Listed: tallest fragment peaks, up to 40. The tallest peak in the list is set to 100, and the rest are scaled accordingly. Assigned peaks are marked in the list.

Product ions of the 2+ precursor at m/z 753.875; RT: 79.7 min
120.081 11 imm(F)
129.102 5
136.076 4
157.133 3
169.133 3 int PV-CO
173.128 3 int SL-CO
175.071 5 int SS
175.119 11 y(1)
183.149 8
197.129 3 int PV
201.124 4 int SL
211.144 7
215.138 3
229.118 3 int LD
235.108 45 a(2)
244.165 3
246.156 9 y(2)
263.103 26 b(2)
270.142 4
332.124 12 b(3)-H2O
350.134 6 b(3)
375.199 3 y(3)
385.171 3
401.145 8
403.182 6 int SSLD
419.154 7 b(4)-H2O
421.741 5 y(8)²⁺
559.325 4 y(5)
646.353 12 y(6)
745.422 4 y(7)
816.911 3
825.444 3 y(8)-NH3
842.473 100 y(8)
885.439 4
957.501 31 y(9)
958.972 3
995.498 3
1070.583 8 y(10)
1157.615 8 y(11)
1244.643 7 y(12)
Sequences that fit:
- DFSSLDPVSALEAR	99%
Modified residues: none; Theoretical neutral mass: 1505.7362 Da; Intensity explained: 85%; Cleavages seen: 11 of 13; Taxon: Dreissena polymorpha; Measured neutral mass: 1505.735 Da; Termini: one end was not made by the enzyme; Order not fixed by the main ion series: D1-F2, A10-L11

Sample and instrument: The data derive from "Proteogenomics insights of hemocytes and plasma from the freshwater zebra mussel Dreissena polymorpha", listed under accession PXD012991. Organism: Dreissena polymorpha. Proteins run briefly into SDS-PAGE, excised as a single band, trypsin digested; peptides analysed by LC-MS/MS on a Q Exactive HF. Digestion of the proteins employed trypsin.